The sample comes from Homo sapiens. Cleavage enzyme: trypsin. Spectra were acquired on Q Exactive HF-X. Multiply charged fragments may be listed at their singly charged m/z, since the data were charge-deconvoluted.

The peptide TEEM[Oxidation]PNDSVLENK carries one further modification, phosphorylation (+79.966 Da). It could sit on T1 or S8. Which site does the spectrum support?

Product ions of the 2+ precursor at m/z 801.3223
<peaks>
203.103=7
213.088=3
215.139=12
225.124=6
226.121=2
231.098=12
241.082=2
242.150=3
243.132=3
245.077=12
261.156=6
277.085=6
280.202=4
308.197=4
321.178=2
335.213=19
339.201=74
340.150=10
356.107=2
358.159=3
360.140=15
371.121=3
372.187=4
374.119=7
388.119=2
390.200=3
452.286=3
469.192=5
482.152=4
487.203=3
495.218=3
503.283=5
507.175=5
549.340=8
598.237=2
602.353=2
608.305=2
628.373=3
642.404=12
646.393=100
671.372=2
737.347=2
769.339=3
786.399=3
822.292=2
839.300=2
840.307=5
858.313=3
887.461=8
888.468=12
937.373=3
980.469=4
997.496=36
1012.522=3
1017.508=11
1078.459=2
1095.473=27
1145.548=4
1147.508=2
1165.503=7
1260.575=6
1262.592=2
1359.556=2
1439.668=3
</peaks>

The peptide is TEEM[Oxidation]PNDS[Phospho]VLENK, with the modification on S8. With the modification on S8 there is a fit to b2 at 231.098, b3 at 360.140 and y9 at 1095.473; with it on T1 there is not.

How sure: 0.99
What each peak is:
- 203.10: a2
- 213.09: b2-18
- 231.10: b2
- 261.16: y2
- 360.14: b3
- 372.19: y3-18
- 390.20: y3
- 503.28: y4
- 507.18: b4
- 602.35: y5
- 671.37: y6-98
- 786.40: y7-98
- 997.50: y9-98
- 1095.47: y9